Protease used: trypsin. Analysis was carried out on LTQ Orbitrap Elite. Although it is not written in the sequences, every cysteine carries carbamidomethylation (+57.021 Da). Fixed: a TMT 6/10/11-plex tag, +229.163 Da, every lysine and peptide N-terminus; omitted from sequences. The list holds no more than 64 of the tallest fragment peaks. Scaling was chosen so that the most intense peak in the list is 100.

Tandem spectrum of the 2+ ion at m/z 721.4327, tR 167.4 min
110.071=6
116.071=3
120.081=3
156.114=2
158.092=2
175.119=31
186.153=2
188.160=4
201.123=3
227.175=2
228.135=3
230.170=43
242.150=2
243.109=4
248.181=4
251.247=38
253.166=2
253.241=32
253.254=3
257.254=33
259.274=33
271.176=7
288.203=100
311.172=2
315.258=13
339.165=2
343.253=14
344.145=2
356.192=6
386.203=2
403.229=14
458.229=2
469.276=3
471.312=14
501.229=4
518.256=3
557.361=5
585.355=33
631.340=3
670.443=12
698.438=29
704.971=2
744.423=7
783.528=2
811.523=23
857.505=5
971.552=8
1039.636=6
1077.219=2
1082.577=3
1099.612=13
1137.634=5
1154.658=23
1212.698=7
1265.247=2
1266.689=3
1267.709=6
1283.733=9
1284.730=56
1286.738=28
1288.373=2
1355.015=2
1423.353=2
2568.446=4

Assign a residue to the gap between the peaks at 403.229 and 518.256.
The step is 115.027; aspartate (D) has residue mass 115.027 and matches it.

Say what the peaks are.
y2 288.203; cleaved tag 230.170; b3 585.355; y1 175.119; b4 698.438; b8 1154.658; b5 811.523; b1 343.253; y3 403.229; b2 471.312; a1 315.258; y9 1099.612; a4 670.443; y8 971.552; y2-NH3 271.176; y6 744.423; int(QNL) 356.192; b7 1039.636; a3 557.361; b8-NH3 1137.634; y7 857.505; int(QN) 243.109; y4-NH3 501.229; y5 631.340; int(QNLL) 469.276; y9-NH3 1082.577; y4 518.256; int(NL) 228.135; y3-NH3 386.203; int(IDD) 344.145; a5 783.528; y1-NH3 158.092; int(LL) 227.175

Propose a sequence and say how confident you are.
LQNLLIDDIR
Estimated probability: 0.99
Next best: nothing close

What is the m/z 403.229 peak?
For m/z 403.229, the assignment is y3: the last 3 residues (DIR), charge 1+.

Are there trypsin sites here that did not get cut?
None were missed.

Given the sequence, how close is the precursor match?
Since the calculated m/z is 721.4324, the error works out to +0.4 ppm.